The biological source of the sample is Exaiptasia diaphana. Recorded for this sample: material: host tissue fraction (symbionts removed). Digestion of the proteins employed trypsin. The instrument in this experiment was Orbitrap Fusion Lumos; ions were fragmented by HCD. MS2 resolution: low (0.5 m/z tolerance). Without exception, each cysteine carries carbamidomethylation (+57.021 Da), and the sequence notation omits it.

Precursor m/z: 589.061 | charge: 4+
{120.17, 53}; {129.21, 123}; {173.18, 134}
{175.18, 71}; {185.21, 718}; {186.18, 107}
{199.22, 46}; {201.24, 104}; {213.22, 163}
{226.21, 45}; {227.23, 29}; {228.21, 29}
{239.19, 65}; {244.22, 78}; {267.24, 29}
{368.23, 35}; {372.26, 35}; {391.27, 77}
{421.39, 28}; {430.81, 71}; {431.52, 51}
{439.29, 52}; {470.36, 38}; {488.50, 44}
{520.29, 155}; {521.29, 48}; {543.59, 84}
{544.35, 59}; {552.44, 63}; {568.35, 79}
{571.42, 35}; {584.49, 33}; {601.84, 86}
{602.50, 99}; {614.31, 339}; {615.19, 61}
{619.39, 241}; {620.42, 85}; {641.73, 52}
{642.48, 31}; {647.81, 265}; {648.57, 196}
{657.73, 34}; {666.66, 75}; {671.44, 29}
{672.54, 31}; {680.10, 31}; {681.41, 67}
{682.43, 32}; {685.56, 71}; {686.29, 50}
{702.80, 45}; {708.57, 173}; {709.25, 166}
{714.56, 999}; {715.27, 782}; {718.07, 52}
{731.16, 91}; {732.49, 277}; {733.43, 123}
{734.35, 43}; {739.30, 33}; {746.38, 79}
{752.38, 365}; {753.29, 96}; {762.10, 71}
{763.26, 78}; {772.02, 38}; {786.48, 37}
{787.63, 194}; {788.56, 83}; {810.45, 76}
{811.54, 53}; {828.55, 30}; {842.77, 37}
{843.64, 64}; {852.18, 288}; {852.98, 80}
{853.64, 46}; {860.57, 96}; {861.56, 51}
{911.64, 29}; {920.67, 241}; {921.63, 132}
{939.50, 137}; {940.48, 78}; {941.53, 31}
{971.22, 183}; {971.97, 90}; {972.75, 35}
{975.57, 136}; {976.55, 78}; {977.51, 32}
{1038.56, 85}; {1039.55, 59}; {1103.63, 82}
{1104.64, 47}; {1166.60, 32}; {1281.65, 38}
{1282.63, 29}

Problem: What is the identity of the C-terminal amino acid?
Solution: That is arginine (R).

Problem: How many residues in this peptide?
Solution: Residues: 20.

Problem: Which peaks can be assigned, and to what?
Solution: 714.56 (y18+++) | 185.21 (a2) | 752.38 (y19+++) | 614.31 (y15+++) | 852.18 (y14++) | 732.49 (y6) | 647.81 (y16+++) | 920.67 (y15++) | 619.39 (y5) | 787.63 (y13++) | 971.22 (y16++) | 213.22 (b2) | 520.29 (y4) | 975.57 (y8) | 733.43 (y6 isotope) | 860.57 (y7) | 731.16 (y12++) | 601.84 (y10++) | 620.42 (y5 isotope) | 1103.63 (y9) | 976.55 (y8 isotope) | 391.27 (y3) | 175.18 (y1) | 430.81 (y7++) | 861.56 (y7 isotope) | 521.29 (y4 isotope) | 1104.64 (y9 isotope)

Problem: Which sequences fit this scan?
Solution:
  VISLTHELEEVQDKLVESER, confident

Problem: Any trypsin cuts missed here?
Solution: 1 (after K14).

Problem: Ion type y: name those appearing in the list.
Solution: y1, y3, y4, y5, y6, y7, y8, y9, y10, y12, y13, y14, y15, y16, y18 and y19.

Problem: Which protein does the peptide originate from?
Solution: Uncharacterized protein (A0A913XA20), residues 1481 to 1500.

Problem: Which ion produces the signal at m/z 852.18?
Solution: m/z 852.18: y14++, the last 14 residues (ELEEVQDKLVESER), charge 2+.